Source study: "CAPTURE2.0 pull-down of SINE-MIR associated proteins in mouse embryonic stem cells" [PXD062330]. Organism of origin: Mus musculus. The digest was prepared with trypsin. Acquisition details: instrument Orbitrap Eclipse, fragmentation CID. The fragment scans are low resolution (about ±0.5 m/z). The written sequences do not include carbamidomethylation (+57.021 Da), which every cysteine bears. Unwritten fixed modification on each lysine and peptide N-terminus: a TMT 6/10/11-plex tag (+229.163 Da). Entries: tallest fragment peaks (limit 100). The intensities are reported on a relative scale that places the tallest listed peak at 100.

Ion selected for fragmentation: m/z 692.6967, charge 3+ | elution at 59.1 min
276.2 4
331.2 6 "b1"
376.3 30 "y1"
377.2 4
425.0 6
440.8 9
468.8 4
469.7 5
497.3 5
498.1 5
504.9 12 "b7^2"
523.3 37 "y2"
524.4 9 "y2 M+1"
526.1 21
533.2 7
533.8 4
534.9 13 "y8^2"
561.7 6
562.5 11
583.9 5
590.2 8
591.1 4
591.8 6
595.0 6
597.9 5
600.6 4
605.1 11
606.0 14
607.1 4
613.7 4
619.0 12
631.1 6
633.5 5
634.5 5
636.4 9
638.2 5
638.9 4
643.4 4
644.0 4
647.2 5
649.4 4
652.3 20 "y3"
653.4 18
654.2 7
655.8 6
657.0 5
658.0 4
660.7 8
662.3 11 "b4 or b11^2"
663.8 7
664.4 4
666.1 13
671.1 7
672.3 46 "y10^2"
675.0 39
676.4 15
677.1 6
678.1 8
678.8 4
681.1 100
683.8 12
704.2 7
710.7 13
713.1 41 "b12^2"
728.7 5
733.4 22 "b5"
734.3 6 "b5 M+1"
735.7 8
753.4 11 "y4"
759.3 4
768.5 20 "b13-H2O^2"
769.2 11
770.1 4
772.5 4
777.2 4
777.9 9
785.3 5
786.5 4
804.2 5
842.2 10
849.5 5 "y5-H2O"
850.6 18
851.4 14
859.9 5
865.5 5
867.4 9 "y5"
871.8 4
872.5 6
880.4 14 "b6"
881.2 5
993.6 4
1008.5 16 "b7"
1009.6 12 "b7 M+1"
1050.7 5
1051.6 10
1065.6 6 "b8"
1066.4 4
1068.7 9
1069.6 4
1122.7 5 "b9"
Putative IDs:
  TPSFAFQGGSNTEFK: 0.99
Mods: only the fixed ones
Molecular formula: C89[13C]8H144N20[15N]2O28
Theoretical neutral mass: 2075.0730 Da
Mass error: -2.3 ppm
Intensity explained: 34%
Backbone bonds with an ion: 11 of 14
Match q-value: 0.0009
Measured neutral mass: 2075.068 Da